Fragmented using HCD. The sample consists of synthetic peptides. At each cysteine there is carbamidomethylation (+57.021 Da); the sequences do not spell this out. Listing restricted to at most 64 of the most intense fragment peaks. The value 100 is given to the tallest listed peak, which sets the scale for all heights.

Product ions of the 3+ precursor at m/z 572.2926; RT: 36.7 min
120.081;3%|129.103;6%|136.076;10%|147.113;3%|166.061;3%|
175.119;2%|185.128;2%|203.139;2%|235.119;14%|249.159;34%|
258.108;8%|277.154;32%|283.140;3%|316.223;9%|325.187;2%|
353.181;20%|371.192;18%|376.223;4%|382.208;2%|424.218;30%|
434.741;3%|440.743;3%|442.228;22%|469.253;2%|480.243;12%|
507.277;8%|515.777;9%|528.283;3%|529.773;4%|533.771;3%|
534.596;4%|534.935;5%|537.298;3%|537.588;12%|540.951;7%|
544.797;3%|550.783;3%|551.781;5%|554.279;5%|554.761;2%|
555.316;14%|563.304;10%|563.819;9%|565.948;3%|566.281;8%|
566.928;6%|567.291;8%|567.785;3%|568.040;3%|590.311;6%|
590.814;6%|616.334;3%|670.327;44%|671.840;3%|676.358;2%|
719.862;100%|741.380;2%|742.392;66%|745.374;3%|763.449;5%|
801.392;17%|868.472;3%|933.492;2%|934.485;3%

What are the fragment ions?
immonium F (120.08), y1-H2O+ (129.10), immonium Y (136.08), y1+ (147.11), a2+ (249.16), b2+ (277.15), b3+ (376.22), y8++ (469.25), y12+++ (480.24), y9++ (533.77), y13+++ (534.60), y13+++ 13C (534.94), precursor-H2O+++ (566.28), y10++ (590.31), y10++ 13C (590.81), y11++ (670.33), y12++ (719.86), y13++ (801.39)

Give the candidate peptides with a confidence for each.
LYVCIECGKAFVQK
Assignment confidence: high